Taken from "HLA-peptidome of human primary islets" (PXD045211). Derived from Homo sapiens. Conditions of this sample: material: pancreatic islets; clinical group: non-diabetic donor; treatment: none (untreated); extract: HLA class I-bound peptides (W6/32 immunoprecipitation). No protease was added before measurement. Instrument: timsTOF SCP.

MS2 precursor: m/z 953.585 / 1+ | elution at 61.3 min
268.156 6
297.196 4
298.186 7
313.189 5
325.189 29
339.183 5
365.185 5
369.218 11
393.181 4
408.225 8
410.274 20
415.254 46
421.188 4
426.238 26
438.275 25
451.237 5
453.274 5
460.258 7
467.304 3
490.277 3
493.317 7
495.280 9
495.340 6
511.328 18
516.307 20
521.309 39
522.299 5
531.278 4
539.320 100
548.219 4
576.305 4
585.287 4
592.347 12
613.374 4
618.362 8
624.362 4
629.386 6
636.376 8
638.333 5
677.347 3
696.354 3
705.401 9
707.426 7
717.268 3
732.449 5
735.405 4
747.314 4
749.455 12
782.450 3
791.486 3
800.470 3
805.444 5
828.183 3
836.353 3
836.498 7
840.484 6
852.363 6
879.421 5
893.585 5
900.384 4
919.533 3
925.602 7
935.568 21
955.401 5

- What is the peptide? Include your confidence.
  LPNLTPLSV
Confidence: 99%
Other contenders: none in contention

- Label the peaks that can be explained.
  a3 (297.196); b3 (325.189); a4 (410.274); y4 (415.254); internal PNLT (426.238); b4 (438.275); a5 (511.328); y5 (516.307); b5-H2O (521.309); b5-NH3 (522.299); b5 (539.320); b6-H2O (618.362); y6 (629.386); b6 (636.376); b7-NH3 (732.449); b7 (749.455); b8 (836.498); y8 (840.484); parent-H2O (935.568)

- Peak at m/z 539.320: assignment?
  The identity of the m/z 539.320 peak is b5: the first 5 residues (LPNLT), charge 1+.

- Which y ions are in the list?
  y4, y5, y6 and y8.